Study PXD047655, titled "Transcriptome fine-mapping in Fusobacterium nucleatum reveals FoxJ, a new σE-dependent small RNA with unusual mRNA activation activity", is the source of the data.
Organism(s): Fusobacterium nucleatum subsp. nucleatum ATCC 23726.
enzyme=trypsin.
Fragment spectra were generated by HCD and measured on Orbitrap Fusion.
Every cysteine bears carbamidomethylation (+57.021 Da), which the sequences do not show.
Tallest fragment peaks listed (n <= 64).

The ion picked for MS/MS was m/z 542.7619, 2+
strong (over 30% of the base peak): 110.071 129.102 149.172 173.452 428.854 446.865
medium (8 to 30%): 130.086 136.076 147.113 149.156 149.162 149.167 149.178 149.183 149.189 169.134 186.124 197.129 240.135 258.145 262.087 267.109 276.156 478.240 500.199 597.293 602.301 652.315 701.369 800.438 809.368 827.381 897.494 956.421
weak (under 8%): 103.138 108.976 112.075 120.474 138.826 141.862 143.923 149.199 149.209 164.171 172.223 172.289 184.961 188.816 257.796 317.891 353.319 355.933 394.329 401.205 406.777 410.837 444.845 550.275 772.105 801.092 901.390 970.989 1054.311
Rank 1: KETETGYEK, 99%
Calculated monoisotopic mass: 1083.5084 Da; Precursor error: +0.8 ppm; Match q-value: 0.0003; Precursor neutral mass: 1083.509 Da; Residues whose order the peaks leave open: T3-E4, T5-Y7
Labelled peaks: y1-H2O = 129.102, y1-NH3 = 130.086, imm. Y = 136.076, y1 = 147.113, b2-H2O = 240.135, b2 = 258.145, y2 = 276.156, y5 = 597.293, b7 = 809.368, y7 = 827.381, y8 = 956.421